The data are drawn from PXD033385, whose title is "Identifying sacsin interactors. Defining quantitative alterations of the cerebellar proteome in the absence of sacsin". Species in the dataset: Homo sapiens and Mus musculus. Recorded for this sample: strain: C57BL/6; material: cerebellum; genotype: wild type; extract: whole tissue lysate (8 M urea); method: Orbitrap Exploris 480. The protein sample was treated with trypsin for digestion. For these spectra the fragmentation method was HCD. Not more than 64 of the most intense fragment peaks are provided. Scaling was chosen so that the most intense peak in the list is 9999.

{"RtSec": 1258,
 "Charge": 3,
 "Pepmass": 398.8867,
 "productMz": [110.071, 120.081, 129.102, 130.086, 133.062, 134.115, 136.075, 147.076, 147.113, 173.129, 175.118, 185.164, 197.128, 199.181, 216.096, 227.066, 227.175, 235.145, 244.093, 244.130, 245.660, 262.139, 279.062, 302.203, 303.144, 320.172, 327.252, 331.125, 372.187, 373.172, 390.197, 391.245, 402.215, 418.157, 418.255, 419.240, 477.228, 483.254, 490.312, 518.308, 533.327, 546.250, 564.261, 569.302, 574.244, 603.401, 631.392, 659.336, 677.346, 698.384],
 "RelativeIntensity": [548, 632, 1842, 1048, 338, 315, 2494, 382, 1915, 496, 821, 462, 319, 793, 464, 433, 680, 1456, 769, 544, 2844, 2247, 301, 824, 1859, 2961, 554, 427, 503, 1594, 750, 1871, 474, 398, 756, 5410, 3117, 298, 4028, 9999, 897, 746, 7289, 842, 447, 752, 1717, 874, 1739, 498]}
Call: YRVVLSSQDK
Confidence: secure
Not ruled out: none
PTMs: none
Formula: C52H87N15O17
Theoretical neutral mass: 1193.6404 Da
Share of listed intensity explained: 78%
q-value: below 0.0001
Protein: BOS complex subunit NOMO1 (Nomo1, Q6GQT9)
Organism: Mus musculus
Stretches of unproven order: Y1-R2
Peaks accounted for: {"y(1)": 147.113, "y(2)": 262.139, "y(3)": 390.197, "y(4)": 477.228, "y(5)": 564.261, "y(6)": 677.346, "b(2)": 320.172, "b(3)": 419.240, "b(4)": 518.308, "b(5)": 631.392, "y(1)-H2O": 129.102, "y(1)-NH3": 130.086, "y(2)-H2O": 244.130, "y(3)-H2O": 372.187, "y(3)-NH3": 373.172, "y(5)-H2O": 546.250, "y(6)-H2O": 659.336, "b(2)-NH3": 303.144, "b(3)-NH3": 402.215, "a(3)": 391.245, "a(4)": 490.312, "a(5)": 603.401, "internal SQ": 216.096, "internal QD": 244.093, "internal SQD": 331.125, "internal SSQD": 418.157, "immonium Y": 136.075}